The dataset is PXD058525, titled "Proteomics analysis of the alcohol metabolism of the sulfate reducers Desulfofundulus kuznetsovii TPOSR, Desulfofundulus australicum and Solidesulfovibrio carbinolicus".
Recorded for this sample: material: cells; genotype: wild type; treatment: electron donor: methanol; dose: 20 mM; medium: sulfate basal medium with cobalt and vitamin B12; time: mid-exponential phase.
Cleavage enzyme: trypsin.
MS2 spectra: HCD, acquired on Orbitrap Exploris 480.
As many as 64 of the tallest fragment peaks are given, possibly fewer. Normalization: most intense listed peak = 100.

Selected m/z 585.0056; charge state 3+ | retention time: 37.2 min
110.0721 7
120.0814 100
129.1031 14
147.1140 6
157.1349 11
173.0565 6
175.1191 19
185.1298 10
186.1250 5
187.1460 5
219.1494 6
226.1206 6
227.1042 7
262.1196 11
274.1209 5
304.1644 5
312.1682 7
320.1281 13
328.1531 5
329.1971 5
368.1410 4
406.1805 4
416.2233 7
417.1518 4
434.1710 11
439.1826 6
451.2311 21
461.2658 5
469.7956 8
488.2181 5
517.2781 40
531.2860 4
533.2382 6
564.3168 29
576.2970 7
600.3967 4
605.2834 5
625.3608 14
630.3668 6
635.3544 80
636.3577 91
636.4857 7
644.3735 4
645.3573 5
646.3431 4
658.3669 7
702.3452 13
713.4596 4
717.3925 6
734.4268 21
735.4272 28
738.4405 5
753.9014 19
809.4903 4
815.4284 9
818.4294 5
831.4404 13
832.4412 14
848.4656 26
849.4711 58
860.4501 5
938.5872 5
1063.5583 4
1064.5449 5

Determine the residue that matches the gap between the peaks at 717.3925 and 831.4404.
The match is asparagine (N): gap 114.0479, residue mass 114.0429.

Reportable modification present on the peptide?
The answer is no.

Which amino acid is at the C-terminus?
R = arginine.

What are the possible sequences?
LAPETILAINSITSPGR, probability 0.99

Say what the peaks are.
* 175.1191 = y1
* 329.1971 = y3
* 416.2233 = y4
* 517.2781 = y5
* 630.3668 = y6
* 717.3925 = y7
* 831.4404 = y8
* 185.1298 = b2
* 625.3608 = b6
* 738.4405 = b7
* 809.4903 = b8
* 312.1682 = y3-NH3
* 157.1349 = a2
* 832.4412 = y8 isotope
Probably co-isolated: DGFNVALFER/2 at m/z 584.29, with b2 173.0565, y2 304.1644, b3 320.1281, b4 434.1710, y3 451.2311, b5 533.2382, y4 564.3168, y5 635.3544, y6 734.4268, y7 848.4656